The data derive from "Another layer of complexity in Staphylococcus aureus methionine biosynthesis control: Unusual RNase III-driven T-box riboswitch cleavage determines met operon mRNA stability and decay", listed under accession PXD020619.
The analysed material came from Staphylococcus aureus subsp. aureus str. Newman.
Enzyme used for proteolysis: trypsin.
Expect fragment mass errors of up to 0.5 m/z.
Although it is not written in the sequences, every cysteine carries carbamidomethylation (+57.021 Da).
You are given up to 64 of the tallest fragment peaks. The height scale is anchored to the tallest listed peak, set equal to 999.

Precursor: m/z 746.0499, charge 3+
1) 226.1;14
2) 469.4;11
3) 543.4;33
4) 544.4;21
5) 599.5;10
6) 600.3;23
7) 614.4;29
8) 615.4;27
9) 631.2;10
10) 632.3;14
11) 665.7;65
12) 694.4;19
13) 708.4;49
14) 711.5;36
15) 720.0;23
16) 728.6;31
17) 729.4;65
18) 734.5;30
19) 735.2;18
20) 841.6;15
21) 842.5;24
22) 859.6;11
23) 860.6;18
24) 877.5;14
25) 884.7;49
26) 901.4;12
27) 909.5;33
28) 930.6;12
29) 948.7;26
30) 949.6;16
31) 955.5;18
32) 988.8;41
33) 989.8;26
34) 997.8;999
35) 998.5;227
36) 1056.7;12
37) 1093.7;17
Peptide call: NKPEGQNIFDALSQYEVKR (probable, 90%)
Modifications: none | Molecular formula: C98H154N28O32 | Monoisotopic mass: 2235.1284 Da | Intensity explained: 55% | Bonds covered: 4 of 18 | Measured neutral mass: 2235.128 Da | Order taken from the database: N1-K2, P3-E4, G5-D10, A11-L12, S13-R19
Fragment assignments: y17+++ at 665.7; y15++ at 884.7; y7 at 909.5; y17++ at 997.8; y9 at 1093.7